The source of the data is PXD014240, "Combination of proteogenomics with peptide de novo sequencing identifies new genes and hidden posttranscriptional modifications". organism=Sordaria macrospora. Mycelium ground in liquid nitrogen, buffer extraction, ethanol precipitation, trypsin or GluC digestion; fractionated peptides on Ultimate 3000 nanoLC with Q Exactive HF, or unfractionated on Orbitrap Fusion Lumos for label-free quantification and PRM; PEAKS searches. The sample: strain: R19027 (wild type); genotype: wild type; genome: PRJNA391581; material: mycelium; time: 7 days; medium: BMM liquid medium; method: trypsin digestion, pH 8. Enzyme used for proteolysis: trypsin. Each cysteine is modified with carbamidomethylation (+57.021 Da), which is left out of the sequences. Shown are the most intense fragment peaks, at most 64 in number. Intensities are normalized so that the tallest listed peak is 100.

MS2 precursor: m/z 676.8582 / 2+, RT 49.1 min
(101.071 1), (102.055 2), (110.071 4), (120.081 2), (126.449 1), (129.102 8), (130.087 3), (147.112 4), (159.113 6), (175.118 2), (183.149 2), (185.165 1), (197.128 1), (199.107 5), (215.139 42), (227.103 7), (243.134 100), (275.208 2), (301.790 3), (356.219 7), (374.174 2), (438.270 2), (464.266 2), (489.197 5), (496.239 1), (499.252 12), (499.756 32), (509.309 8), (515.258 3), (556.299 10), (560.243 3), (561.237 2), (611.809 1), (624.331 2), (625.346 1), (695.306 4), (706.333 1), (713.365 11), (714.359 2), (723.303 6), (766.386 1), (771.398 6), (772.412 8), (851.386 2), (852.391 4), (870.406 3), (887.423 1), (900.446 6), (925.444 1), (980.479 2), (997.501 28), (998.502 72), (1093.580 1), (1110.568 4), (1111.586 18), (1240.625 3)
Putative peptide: IELPEFDAYKK
Probability: 99%
Elemental formula: C64H97N13O19
Mass error: -0.4 ppm
Share of listed intensity explained: 54%
Bond coverage: 9 of 10
Protein's organism: Sordaria macrospora
Neutral mass: 1351.702 Da
Peak labels: {"147.112": "y(1)", "275.208": "y(2)", "438.270": "y(3)", "509.309": "y(4)", "624.331": "y(5)", "771.398": "y(6)", "900.446": "y(7)", "997.501": "y(8)", "499.252": "y(8)^2", "1110.568": "y(9)", "243.134": "b(2)", "356.219": "b(3)", "129.102": "y(1)-H2O", "130.087": "y(1)-NH3", "980.479": "y(8)-NH3", "611.809": "y(10)-NH3^2", "215.139": "a(2)", "199.107": "int PE-CO", "227.103": "int PE", "489.197": "int PEFD", "102.055": "immonium E", "120.081": "immonium F"}